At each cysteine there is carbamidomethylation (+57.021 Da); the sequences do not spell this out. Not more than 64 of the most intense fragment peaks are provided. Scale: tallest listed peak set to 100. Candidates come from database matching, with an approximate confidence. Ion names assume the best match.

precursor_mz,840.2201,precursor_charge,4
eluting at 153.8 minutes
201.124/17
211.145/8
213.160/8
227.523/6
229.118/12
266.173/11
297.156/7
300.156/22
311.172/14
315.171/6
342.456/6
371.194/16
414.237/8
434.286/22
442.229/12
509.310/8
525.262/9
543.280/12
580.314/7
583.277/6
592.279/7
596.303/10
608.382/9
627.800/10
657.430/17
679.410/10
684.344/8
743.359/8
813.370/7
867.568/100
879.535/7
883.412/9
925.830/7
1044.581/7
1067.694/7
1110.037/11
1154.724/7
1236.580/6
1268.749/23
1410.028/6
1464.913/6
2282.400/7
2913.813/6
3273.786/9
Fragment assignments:
  657.430 y6
  867.568 y8 +PI
  434.286 y8(2+)
  1067.694 y10 +TV
  1154.724 y11 +S
  1268.749 y12 +N
  229.118 b2 +DL
  300.156 b3 +A
  371.194 b4 +A
  442.229 b5 +A
  543.280 b6 +T
  743.359 b8 +AE
  525.262 b6-H2O
  596.303 b7-H2O
  883.412 b10-H2O
  1236.580 b14-H2O
  201.124 a2
  414.237 a5
  211.145 int. PI
  213.160 int. LV
  311.172 int. NPV
  509.310 int. PIVAQ
  608.382 int. PIVAQV
Shortlist: {"DLAAATAESAPNAAILVISNPVNSTVPIVAQVLK": "90%"}
Mods: none; Error: -1.3 ppm; Bonds covered: 11 of 33; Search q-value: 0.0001; Protein: Malate dehydrogenase, mitochondrial (MDH1, P17505); Organism: Saccharomyces cerevisiae; Precursor neutral mass: 3356.851 Da; Order not shown by the fragments: D1-L2, A7-E8, S9-V22, T25-V26, P27-I28, V29-K34

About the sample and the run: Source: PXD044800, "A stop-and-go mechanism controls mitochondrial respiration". Sample from Saccharomyces cerevisiae. Mitochondria solubilised in digitonin for blue-native PAGE slices, or in Laemmli buffer for SDS-PAGE sections; in-gel tryptic digestion; nano-LC C18 reversed phase; Orbitrap Exploris 480, positive mode, data-dependent HCD MS/MS, label-free. Conditions of this sample: material: mitochondria. The protease used was trypsin. Mass spectrometer used: Orbitrap Exploris 480.